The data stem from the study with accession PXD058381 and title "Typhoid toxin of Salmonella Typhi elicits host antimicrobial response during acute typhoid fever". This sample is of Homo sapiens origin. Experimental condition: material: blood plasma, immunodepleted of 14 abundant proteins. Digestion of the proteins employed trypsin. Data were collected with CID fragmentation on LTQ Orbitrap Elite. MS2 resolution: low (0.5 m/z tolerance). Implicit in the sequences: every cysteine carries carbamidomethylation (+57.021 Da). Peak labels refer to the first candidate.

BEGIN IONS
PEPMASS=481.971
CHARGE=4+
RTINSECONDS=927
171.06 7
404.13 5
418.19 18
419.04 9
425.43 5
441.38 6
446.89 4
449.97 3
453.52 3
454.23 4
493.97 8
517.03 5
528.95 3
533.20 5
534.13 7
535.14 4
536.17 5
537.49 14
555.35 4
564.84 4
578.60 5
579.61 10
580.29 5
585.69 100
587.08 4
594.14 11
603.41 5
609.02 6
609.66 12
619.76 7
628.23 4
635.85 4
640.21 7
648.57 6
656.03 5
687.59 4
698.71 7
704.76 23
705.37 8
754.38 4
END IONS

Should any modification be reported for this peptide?
None.

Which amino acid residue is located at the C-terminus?
Arginine, symbol R.

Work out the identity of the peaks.
418.19 [y3], 585.69 [y14^3], 609.66 [y15^3], 171.06 [b2], 534.13 [b5], 640.21 [b11^2], 704.76 [b12^2], 754.38 [b13^2], 628.23 [y5-18], 594.14 [y9-18^2], 579.61 [y14-18^3]

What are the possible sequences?
  VAPEHEGHYVCEVQDR: 99%

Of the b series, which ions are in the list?
b2, b5, b11, b12 and b13.

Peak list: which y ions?
y3, y14 and y15.

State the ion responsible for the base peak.
mz=585.69; ion=y14^3; description=the last 14 residues (PEHEGHYVCEVQDR), charge 3+

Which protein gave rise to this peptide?
Vascular endothelial growth factor receptor 3 (FLT4, P35916), residues 643 to 658.